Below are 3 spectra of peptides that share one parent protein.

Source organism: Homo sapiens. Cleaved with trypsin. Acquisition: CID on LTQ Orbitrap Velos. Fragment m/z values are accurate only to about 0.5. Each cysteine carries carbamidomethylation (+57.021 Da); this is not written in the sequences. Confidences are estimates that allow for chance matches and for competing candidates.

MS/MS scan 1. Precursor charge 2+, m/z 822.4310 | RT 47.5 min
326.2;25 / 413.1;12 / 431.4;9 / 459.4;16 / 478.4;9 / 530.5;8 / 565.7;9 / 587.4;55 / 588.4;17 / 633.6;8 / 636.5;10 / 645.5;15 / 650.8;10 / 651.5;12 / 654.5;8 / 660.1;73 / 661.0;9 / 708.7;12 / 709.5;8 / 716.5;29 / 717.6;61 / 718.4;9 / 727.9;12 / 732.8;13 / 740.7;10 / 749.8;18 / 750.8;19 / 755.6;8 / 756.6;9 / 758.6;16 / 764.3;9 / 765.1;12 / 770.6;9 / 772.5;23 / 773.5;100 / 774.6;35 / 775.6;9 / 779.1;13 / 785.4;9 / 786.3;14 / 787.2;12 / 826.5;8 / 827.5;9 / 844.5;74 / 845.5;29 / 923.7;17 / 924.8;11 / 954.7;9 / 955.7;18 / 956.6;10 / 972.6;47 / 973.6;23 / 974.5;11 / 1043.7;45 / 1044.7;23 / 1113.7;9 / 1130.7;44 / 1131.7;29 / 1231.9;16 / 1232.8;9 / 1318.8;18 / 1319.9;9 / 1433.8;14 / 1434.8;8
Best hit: PLDSTSAQAGEGVQRK
Confidence in the match: probable
Peak identities:
- b3, 326.2
- y3, 431.4
- y4, 530.5
- y5, 587.4
- y5 M+1, 588.4
- y13++, 660.1
- y6, 716.5
- y14++, 717.6
- y7, 773.5
- y7 M+1, 774.6
- y8-H2O, 826.5
- y8-NH3, 827.5
- y8, 844.5
- y8 M+1, 845.5
- y9, 972.6
- y9 M+1, 973.6
- y10, 1043.7
- y10 M+1, 1044.7
- y11, 1130.7
- y11 M+1, 1131.7
- y12, 1231.9
- y12 M+1, 1232.8
- y13, 1318.8
- y13 M+1, 1319.9
- y14, 1433.8
- y14 M+1, 1434.8

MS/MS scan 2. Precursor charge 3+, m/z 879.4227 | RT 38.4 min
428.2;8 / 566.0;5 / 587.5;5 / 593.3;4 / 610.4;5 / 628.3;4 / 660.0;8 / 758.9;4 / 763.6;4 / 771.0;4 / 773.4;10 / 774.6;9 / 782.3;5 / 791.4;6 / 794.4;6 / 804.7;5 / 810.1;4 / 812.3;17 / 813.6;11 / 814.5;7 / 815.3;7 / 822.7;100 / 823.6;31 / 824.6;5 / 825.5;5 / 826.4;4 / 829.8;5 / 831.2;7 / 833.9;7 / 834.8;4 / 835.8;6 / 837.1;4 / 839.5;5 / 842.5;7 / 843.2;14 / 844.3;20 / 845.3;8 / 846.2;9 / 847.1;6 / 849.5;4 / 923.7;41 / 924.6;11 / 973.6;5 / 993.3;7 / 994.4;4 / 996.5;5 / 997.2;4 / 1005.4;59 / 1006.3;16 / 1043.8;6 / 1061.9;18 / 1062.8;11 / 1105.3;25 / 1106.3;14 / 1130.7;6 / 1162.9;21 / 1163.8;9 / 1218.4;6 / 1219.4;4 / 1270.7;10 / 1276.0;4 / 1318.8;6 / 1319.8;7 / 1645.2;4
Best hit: PSQDSLYSDPLDSTSAQAGEGVQRK
Confidence in the match: confident
Peak identities:
- b4, 428.2
- y11++, 566.0
- y5, 587.5
- b6, 628.3
- y13++ or b12++, 660.0
- y7, 773.4
- b7, 791.4
- y16-H2O++, 813.6
- y16++, 822.7
- y8, 844.3
- y8 M+1, 845.3
- y18++, 923.7
- b9, 993.3
- b9 M+1, 994.4
- y19++, 1005.4
- y20++, 1061.9
- y21++, 1105.3
- y11, 1130.7
- y22++, 1162.9

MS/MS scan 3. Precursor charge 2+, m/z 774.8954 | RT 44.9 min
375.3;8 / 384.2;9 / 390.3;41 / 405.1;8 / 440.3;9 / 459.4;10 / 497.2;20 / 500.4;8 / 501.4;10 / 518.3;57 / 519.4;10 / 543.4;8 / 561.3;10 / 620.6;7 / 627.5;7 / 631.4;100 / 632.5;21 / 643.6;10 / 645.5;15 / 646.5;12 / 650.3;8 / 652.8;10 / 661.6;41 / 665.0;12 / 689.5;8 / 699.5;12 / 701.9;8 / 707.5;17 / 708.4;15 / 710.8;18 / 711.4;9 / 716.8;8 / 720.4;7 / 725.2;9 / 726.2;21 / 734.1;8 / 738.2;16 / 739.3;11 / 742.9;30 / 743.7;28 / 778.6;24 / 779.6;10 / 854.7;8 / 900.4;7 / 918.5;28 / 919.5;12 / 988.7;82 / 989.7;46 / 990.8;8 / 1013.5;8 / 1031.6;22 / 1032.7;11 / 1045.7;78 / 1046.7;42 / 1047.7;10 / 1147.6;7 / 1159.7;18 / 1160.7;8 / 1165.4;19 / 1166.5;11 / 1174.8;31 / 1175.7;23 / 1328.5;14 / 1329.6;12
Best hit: GAVM(ox)EGPLFLQSQR
Confidence in the match: confident
Peak identities:
- b4, 375.3
- y3, 390.3
- y4-H2O, 500.4
- y4-NH3, 501.4
- y4, 518.3
- y4 M+1, 519.4
- b6-H2O, 543.4
- b6, 561.3
- y5, 631.4
- y5 M+1, 632.5
- y11++, 661.6
- y6, 778.6
- y6 M+1, 779.6
- b9, 918.5
- b9 M+1, 919.5
- y8, 988.7
- y8 M+1, 989.7
- b10-H2O, 1013.5
- b10, 1031.6
- b10 M+1, 1032.7
- y9, 1045.7
- y9 M+1, 1046.7
- b11, 1159.7
- b11 M+1, 1160.7
- y10, 1174.8
- y10 M+1, 1175.7

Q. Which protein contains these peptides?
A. Docking protein 1 (DOK1, Q99704).

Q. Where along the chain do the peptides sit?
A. GAVMEGPLFLQSQR (3-16), PSQDSLYSDPLDSTSAQAGEGVQRK (309-333), PLDSTSAQAGEGVQRK (318-333).

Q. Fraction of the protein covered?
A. 39 of 481 residues, which is 8%.